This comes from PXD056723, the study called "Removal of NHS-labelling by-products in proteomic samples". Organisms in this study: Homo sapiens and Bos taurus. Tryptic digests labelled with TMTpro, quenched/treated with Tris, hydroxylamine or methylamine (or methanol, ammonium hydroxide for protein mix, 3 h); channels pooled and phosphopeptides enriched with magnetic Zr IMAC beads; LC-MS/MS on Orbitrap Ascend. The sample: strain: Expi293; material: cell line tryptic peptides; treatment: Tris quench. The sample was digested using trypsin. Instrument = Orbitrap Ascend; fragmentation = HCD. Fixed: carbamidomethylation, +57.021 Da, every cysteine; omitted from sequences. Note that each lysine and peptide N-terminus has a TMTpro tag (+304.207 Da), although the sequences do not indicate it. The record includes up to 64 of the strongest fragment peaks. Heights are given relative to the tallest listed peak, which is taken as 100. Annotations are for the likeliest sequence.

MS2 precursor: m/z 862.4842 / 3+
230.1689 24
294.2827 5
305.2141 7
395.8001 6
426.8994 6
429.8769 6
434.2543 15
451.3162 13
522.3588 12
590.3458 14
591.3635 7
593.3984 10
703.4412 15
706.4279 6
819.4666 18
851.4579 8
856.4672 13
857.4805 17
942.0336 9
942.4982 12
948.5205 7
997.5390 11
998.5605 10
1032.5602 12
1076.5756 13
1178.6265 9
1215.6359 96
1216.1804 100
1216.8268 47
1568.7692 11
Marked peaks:
451.3162 → y1
522.3588 → y2
593.3984 → y3
706.4279 → y7++
819.4666 → y9++
942.0336 → y12++
998.5605 → y13++
434.2543 → b1
590.3458 → b3
703.4412 → b4
948.5205 → b7
1032.5602 → b14++
305.2141 → intact tag
Sequence: EGVLTGSPEQKEEAAK - very high, 99%
Formula: C94[13C]21H192N22[15N]6O37; Theoretical neutral mass: 2584.4530 Da; Intensity explained: 27%; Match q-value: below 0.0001; Measured neutral mass: 2584.431 Da